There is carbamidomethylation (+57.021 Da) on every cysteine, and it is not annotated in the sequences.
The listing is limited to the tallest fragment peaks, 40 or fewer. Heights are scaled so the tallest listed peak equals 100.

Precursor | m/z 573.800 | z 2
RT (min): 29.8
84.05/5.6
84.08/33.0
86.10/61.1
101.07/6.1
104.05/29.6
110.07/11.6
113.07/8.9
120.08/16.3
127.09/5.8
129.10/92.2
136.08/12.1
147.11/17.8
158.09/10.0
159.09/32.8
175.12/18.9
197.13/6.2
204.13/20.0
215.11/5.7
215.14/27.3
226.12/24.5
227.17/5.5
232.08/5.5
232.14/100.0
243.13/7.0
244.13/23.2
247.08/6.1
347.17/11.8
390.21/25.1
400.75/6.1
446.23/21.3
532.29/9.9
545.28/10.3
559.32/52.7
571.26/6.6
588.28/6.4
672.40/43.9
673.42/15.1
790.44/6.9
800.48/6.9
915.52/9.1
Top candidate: (carb)-GMDKLIVDGR [99%]
Modified residues: carbamylation on the N-terminus | Chemical formula: C47H83N15O16S | Calculated mass: 1145.5863 Da | Bond coverage: 8 of 9 | Precursor neutral mass: 1145.585 Da | Order taken from the database: G1-M2
Ions assigned:
84.05/5.6 "?"
84.08/33.0 "imm K-NH3"
86.10/61.1 "imm L/I"
101.07/6.1 "?"
104.05/29.6 "imm M"
110.07/11.6 "?"
113.07/8.9 "?"
120.08/16.3 "?"
127.09/5.8 "?"
129.10/92.2 "?"
136.08/12.1 "?"
147.11/17.8 "?"
158.09/10.0 "y1-NH3+"
159.09/32.8 "?"
175.12/18.9 "y1+"
197.13/6.2 "?"
204.13/20.0 "?"
215.11/5.7 "y2-NH3+"
215.14/27.3 "?"
226.12/24.5 "?"
227.17/5.5 "internal LI"
232.08/5.5 "b2+"
232.14/100.0 "y2+"
243.13/7.0 "?"
244.13/23.2 "internal DK"
247.08/6.1 "internal MD"
347.17/11.8 "y3+"
390.21/25.1 "?"
400.75/6.1 "y7++"
446.23/21.3 "y4+"
532.29/9.9 "?"
545.28/10.3 "?"
559.32/52.7 "y5+"
571.26/6.6 "b5-NH3+"
588.28/6.4 "b5+"
672.40/43.9 "y6+"
673.42/15.1 "?"
790.44/6.9 "?"
800.48/6.9 "?"
915.52/9.1 "?"

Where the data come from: Source species: Homo sapiens. Conditions of this sample: material: lung tissue; clinical group: adjacent non-tumor lung; method: label-free LC-MS/MS, Q Exactive, basic reversed-phase fractionation; fraction: bRPLC fraction 10. Enzymatic digestion was performed using trypsin. How were the ions fragmented? By HCD.